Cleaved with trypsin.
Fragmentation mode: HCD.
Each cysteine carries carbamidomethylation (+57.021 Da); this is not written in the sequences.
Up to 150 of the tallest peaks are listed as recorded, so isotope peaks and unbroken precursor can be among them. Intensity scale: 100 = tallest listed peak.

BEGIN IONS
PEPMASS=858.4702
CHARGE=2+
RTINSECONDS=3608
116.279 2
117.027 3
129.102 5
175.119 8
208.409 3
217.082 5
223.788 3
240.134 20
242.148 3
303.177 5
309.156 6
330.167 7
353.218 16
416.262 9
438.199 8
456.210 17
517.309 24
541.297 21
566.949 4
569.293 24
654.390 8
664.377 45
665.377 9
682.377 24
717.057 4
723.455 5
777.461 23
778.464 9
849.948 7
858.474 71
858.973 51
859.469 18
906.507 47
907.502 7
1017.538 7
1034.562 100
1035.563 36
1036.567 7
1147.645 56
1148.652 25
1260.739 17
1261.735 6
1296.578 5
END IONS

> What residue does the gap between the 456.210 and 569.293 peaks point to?
The spacing of 113.083 matches leucine or isoleucine (L/I), whose residue mass is 113.084.

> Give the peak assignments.
  175.119 y1
  303.177 y2
  416.262 y3
  517.309 y4
  664.377 y5
  777.461 y6
  906.507 y7
  1034.562 y8
  1147.645 y9
  1260.739 y10
  240.134 b2
  456.210 b4
  569.293 b5
  682.377 b6
  1017.538 y8-NH3
  309.156 b3-H2O
  438.199 b4-H2O
  541.297 a5
  858.474 precursor^2+
  217.082 int(SE)
  242.148 int(IQ)
  330.167 int(SEL)
  665.377 y5 isotope
  778.464 y6 isotope
  858.973 precursor^2+ isotope
  859.469 precursor^2+ 2nd isotope
  907.502 y7 isotope
  1035.563 y8 isotope
  1036.567 y8 2nd isotope
  1148.652 y9 isotope
  1261.735 y10 isotope

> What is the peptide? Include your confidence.
  [Gln->pyro-Glu]-QKSELIQELFTLQR (prob. 0.99)

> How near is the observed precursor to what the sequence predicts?
theoretical_mz=858.4700; error=+0.3 ppm.